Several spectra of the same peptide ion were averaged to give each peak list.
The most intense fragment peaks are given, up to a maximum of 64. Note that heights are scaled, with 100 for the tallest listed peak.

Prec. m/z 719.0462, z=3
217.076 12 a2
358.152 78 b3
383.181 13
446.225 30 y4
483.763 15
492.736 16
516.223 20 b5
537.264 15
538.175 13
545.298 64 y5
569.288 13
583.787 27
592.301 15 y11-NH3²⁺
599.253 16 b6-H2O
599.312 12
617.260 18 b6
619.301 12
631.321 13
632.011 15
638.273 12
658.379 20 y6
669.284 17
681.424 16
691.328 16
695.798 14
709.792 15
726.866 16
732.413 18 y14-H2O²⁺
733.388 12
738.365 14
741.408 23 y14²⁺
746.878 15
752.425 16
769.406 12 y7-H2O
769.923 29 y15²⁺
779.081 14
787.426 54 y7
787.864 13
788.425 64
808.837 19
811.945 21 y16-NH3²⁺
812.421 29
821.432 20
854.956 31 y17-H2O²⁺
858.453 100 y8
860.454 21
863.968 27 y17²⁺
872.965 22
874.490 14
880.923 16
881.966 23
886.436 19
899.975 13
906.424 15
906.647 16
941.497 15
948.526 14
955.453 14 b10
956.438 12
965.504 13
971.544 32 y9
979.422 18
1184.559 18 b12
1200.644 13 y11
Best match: DELASTGPLATQLAEIVNQGK (99%)
Mods: none
Chemical formula: C92H155N25O34
Backbone bonds with an ion: 12 of 20

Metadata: Organism: Zea mays. Peptides were fragmented with CID.